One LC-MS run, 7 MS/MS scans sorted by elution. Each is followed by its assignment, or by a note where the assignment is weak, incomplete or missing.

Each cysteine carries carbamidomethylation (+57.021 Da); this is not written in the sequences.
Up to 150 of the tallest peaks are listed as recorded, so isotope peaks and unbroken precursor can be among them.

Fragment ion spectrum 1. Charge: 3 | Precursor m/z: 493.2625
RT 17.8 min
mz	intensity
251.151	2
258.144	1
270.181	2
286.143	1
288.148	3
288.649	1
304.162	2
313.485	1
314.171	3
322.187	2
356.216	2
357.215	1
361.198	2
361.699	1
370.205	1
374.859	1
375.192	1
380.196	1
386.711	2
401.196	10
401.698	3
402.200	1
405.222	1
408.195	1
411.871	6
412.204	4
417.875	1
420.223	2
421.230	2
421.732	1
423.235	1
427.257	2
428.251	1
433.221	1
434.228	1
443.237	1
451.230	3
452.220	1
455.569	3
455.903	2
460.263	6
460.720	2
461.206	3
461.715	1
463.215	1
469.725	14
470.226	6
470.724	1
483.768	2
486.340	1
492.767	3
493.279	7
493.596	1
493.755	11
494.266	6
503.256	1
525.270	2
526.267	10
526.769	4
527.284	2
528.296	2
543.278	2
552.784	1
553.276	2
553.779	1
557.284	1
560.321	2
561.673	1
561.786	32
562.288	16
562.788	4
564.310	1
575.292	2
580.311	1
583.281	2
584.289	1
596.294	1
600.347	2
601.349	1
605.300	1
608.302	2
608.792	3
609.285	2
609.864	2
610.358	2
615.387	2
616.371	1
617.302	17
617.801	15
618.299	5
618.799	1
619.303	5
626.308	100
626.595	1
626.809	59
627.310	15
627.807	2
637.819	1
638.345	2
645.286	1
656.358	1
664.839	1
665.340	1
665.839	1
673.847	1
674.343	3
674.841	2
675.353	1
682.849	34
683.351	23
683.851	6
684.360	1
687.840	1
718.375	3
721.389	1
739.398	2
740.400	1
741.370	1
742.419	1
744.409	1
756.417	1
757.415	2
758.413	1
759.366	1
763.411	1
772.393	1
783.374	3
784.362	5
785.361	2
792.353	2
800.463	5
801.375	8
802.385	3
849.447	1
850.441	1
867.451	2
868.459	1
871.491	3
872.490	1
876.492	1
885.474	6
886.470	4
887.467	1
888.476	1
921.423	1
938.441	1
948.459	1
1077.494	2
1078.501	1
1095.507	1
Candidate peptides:
  LLEAIHPEDRER	99%
Explained peaks: int IH (251.15) | y4++ (288.15) | y4++ isotope (288.65) | y2+ (304.16) | int LEA (314.17) | int AIH (322.19) | b3+ (356.22) | y9+++ (374.86) | y9+++ isotope (375.19) | y6++ (401.20) | y6++ isotope (401.70) | y6++ 2nd isotope (402.20) | y10+++ (417.88) | b4+ (427.26) | y3-NH3+ (443.24) | int EAIH (451.23) | y11+++ (455.57) | y11+++ isotope (455.90) | y3+ (460.26) | y7-H2O++ (460.72) | y7++ (469.73) | y7++ isotope (470.23) | y7++ 2nd isotope (470.72) | y8++ (526.27) | y8++ isotope (526.77) | y9-H2O++ (552.78) | y9-NH3++ (553.28) | y9-NH3++ isotope (553.78) | y4-H2O+ (557.28) | y9++ (561.79) | y9++ isotope (562.29) | y9++ 2nd isotope (562.79) | y4+ (575.29) | y10-H2O++ (617.30) | y10-H2O++ isotope (617.80) | y10-H2O++ 2nd isotope (618.30) | y10-H2O++ 3rd isotope (618.80) | y10++ (626.31) | y10++ isotope (626.81) | y10++ 2nd isotope (627.31) | y10++ 3rd isotope (627.81) | y11-H2O++ (673.85) | y11++ (682.85) | y11++ isotope (683.35) | y11++ 2nd isotope (683.85) | y6-H2O+ (783.37) | y6-NH3+ (784.36) | y6-NH3+ isotope (785.36) | y7-NH3+ (921.42) | y7+ (938.44)

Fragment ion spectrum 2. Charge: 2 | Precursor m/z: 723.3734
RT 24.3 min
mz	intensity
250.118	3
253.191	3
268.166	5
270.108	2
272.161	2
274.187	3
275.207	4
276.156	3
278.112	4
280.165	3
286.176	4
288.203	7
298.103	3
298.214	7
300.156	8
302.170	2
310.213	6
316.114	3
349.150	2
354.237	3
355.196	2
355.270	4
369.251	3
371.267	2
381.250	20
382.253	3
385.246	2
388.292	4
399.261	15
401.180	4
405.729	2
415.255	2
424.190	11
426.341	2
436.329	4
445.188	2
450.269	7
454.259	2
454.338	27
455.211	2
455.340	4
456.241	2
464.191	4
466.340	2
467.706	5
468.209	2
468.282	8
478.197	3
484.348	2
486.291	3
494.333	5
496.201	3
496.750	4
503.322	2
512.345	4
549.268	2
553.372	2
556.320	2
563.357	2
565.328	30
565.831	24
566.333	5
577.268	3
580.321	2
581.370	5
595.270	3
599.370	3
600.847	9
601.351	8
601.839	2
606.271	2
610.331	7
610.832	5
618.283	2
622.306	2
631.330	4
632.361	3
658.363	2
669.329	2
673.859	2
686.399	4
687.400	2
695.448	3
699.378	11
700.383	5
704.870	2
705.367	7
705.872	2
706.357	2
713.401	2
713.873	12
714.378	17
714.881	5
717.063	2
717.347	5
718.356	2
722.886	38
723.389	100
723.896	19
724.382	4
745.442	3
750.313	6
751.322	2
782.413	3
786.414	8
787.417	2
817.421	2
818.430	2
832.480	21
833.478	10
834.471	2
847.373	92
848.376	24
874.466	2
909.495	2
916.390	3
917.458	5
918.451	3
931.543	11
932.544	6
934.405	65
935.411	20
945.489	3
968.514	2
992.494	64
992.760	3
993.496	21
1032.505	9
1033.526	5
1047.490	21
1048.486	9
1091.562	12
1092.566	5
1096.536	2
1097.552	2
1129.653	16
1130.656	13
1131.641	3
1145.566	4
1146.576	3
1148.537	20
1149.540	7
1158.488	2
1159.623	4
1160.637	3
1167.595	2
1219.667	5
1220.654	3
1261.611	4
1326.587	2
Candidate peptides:
  LALTLSPGSAECAR	99%
Explained peaks: int ALT-H2O (268.17) | int ALT (286.18) | b3+ (298.21) | int TLS (302.17) | int LSPG (355.20) | a4+ (371.27) | b4-H2O+ (381.25) | b4-H2O+ isotope (382.25) | b4+ (399.26) | int LTLS (415.26) | y8++ (424.19) | y9++ (467.71) | y9++ isotope (468.21) | a5+ (484.35) | b5-H2O+ (494.33) | b5+ (512.35) | b6-H2O+ (581.37) | b6+ (599.37) | y5+ (606.27) | y12-H2O++ (622.31) | y7+ (750.31) | y7+ isotope (751.32) | y8+ (847.37) | y8+ isotope (848.38) | y9-H2O+ (916.39) | y9+ (934.41) | y9+ isotope (935.41) | y10+ (1047.49) | y10+ isotope (1048.49) | y11+ (1148.54) | y11+ isotope (1149.54) | y12+ (1261.61)

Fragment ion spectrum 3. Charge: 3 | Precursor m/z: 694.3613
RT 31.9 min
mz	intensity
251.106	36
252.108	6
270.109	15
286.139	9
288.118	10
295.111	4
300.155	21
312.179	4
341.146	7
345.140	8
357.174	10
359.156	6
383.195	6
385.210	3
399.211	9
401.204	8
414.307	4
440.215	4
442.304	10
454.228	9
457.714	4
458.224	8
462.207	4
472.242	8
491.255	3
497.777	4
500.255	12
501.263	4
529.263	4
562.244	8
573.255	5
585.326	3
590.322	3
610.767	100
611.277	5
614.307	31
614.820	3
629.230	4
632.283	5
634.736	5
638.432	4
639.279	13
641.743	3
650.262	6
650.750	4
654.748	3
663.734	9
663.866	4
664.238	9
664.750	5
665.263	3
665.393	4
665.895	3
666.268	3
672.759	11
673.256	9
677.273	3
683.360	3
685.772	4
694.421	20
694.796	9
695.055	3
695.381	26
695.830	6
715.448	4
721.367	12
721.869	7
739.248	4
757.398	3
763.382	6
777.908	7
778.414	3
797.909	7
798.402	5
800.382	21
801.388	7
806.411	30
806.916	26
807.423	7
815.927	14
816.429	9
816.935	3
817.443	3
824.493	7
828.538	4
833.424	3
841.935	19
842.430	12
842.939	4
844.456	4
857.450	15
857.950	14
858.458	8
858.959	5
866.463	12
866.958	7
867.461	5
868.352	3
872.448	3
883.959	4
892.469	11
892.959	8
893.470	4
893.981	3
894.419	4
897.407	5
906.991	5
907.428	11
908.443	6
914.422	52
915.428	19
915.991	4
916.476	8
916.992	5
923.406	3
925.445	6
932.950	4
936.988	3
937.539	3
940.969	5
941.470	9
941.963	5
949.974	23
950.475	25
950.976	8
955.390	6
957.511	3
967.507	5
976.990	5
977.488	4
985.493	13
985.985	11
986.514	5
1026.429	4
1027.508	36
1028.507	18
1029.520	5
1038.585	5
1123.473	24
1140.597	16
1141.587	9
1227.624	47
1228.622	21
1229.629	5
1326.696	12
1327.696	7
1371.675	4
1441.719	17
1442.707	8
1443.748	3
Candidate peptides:
  KLTVPVWITPGHADDTVTM	35%
Explained peaks: y2+ (251.11) | y2+ isotope (252.11) | a4+ (414.31) | b4+ (442.30) | b6+ (638.43) | b12++ (665.39) | b12++ isotope (665.90) | b15++ (815.93) | b15++ isotope (816.43) | b15++ 2nd isotope (816.94) | b15++ 3rd isotope (817.44) | b7+ (824.49) | b16-H2O++ (857.45) | b16-H2O++ isotope (857.95) | b16-H2O++ 2nd isotope (858.46) | b16-H2O++ 3rd isotope (858.96) | b16++ (866.46) | b16++ isotope (866.96) | b16++ 2nd isotope (867.46) | b17-H2O++ (906.99) | b17++ (915.99) | b18-H2O++ (957.51) | y18++ (976.99) | y18++ isotope (977.49)

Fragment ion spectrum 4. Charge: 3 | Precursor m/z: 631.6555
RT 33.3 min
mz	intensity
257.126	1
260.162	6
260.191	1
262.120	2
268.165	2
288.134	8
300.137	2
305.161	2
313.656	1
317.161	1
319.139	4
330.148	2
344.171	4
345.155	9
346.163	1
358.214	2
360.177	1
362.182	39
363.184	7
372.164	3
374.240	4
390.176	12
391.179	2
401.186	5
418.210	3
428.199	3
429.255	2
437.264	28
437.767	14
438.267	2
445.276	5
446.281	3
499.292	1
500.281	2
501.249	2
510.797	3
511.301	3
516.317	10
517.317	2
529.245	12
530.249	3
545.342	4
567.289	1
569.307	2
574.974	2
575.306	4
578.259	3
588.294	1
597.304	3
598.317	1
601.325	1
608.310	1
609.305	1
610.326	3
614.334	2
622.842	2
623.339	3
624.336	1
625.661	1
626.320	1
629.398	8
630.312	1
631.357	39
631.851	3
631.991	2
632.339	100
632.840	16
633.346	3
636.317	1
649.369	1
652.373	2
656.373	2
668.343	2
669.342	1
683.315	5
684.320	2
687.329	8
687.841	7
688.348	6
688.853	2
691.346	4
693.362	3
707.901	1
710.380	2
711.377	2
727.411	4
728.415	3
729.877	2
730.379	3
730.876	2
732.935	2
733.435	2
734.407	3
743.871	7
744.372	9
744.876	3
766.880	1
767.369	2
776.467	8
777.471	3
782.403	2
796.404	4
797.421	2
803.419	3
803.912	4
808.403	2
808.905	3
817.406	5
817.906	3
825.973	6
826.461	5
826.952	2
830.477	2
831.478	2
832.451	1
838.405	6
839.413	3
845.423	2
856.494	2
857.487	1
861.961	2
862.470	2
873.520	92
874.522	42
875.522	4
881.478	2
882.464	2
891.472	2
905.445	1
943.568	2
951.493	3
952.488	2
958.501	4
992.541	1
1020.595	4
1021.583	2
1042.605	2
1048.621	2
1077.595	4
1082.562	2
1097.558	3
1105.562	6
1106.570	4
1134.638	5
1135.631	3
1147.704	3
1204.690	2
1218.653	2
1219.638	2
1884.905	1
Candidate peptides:
  TPMAQPGLPVEHDLFIQ	70%
Explained peaks: y2+ (260.16) | b3+ (330.15) | b4+ (401.19) | a5+ (501.25) | b5+ (529.25) | b5+ isotope (530.25) | p-H2O+++ (625.66) | b7+ (683.32) | b7+ isotope (684.32) | b13++ (687.33) | b14++ (743.87) | b14++ isotope (744.37) | b14++ 2nd isotope (744.88) | b8+ (796.40) | b15-H2O++ (808.40) | b15-H2O++ isotope (808.91) | b15++ (817.41) | b15++ isotope (817.91) | y9+ (1097.56)

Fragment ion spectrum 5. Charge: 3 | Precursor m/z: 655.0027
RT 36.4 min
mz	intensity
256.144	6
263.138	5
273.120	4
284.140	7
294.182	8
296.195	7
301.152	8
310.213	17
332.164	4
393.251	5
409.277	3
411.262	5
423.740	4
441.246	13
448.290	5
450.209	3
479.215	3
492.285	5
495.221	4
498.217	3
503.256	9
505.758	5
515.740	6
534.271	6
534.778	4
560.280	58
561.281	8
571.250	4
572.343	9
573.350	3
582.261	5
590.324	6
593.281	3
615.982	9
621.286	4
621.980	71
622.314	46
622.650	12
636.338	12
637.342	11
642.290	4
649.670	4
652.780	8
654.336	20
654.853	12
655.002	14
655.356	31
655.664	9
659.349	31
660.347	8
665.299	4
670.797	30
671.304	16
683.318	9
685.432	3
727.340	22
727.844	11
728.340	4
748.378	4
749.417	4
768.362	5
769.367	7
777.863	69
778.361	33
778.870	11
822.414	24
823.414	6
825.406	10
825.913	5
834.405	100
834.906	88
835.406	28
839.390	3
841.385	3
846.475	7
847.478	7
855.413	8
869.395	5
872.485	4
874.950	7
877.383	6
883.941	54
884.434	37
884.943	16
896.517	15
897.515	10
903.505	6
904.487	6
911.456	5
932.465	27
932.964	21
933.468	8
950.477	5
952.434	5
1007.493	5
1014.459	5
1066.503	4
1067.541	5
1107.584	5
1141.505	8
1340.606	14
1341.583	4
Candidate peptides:
  VPVLTLGTGTFGGQGDFFK with a sodium ion in place of a proton (+21.982 Da); the site is not settled	90%
Explained peaks: y2+ (294.18) | b3+ (296.20) | int PVL (310.21) | b4+ (409.28) | int PVLT (411.26) | y3+ (441.25) | y18+++ (621.98) | y18+++ isotope (622.31) | y18+++ 2nd isotope (622.65) | y12++ (642.29) | p+++ (655.00) | y13++ (670.80) | y13++ isotope (671.30) | y14++ (727.34) | y14++ isotope (727.84) | y14++ 2nd isotope (728.34) | y15++ (777.86) | y15++ isotope (778.36) | y16-H2O++ (825.41) | y16-H2O++ isotope (825.91) | y16++ (834.41) | y16++ isotope (834.91) | y16++ 2nd isotope (835.41) | y8+ (877.38) | y17++ (883.94) | y18++ (932.47) | y18++ isotope (932.96) | y18++ 2nd isotope (933.47) | y13+ (1340.61)

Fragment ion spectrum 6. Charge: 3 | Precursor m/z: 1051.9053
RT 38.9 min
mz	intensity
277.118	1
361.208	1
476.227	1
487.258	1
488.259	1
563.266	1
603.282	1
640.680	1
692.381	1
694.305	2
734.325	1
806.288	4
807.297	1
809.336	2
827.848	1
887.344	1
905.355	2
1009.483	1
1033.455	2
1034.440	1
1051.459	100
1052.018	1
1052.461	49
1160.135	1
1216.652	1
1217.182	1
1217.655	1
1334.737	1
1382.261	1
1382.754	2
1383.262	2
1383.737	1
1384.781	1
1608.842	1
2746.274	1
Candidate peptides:
  EFLPAYLSGELKPVPQPSEGMVLAPIIEK with an M+1 precursor	80%
Explained peaks: b2+ (277.12) | b4+ (487.26) | y13++ (692.38) | y22++ (1160.14) | y26++ (1382.26) | b26++ (1382.75) | b26++ isotope (1383.26) | y13+ (1383.74) | y15+ (1608.84)

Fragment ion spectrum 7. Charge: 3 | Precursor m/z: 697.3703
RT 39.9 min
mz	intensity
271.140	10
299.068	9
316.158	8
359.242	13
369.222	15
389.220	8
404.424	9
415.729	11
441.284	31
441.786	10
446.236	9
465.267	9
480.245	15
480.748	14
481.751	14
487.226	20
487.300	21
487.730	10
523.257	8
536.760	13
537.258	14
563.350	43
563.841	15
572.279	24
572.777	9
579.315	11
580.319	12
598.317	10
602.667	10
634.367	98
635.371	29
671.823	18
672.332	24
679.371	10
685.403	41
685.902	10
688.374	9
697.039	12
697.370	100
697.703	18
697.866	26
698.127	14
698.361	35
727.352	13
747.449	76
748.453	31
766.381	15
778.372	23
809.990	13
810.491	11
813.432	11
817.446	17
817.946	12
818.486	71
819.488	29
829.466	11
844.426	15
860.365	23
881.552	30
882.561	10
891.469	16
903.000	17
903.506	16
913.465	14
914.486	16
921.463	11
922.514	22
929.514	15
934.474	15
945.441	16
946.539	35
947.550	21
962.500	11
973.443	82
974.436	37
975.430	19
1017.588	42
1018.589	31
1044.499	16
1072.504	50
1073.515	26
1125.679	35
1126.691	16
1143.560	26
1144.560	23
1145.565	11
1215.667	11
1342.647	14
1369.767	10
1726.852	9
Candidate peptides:
  DMGVDRDALVAQALFQLAR with an M+1 precursor	99%
Explained peaks: int AQA (271.14) | y3+ (359.24) | int LFQ (389.22) | y8-NH3++ (465.27) | b9++ (487.23) | y4+ (487.30) | b9++ isotope (487.73) | b10++ (536.76) | b10++ isotope (537.26) | b11++ (572.28) | b11++ isotope (572.78) | y5+ (634.37) | y5+ isotope (635.37) | b13++ (671.82) | p+++ (697.04) | p+++ isotope (697.37) | p+++ 2nd isotope (697.70) | y6+ (747.45) | y6+ isotope (748.45) | y7+ (818.49) | y7+ isotope (819.49) | b8+ (860.37) | b17-H2O++ (913.47) | y8-NH3+ (929.51) | y8+ (946.54) | y8+ isotope (947.55) | b9+ (973.44) | y9+ (1017.59) | y9+ isotope (1018.59) | b10+ (1072.50) | b10+ isotope (1073.52) | b11+ (1143.56) | b11+ isotope (1144.56) | b11+ 2nd isotope (1145.57) | b13+ (1342.65)

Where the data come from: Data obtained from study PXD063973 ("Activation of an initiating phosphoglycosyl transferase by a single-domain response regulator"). Sample: Myxococcus xanthus DK 1622. Recorded for this sample: strain: DK1622 background; material: cells. Digestion of the proteins employed trypsin. The fragmentation method was HCD, and the measurements were made on Orbitrap Exploris 480.